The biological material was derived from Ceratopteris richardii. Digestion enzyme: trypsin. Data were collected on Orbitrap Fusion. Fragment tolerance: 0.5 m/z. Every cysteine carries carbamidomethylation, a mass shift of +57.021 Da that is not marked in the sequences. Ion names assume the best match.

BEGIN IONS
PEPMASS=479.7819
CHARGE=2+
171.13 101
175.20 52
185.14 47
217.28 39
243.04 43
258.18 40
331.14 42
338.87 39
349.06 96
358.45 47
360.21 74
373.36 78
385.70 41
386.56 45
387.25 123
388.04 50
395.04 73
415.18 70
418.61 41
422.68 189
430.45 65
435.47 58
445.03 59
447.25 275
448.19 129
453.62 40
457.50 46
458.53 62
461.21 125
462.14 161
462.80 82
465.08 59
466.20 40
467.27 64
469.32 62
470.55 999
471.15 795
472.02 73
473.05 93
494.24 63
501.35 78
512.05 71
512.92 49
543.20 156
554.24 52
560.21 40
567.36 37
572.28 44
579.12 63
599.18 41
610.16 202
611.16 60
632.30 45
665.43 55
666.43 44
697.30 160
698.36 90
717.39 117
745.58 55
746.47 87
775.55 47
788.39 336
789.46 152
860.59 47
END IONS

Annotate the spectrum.
y5 at 501.35; y8 at 788.39; b2 at 171.13; b3 at 258.18; b4 at 387.25; parent-H2O^2 at 470.55; y8 M+1 at 789.46

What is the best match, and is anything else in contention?
VASEAIAAVK (confidence 0.98)

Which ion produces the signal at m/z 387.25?
m/z 387.25 is due to b4, that is, the first 4 residues (VASE), charge 1+.

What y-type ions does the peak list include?
y5 and y8.

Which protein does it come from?
methionine--tRNA ligase (KP509_28G028400, A0A8T2RAQ7), residues 478 to 487.

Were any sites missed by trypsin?
No, none.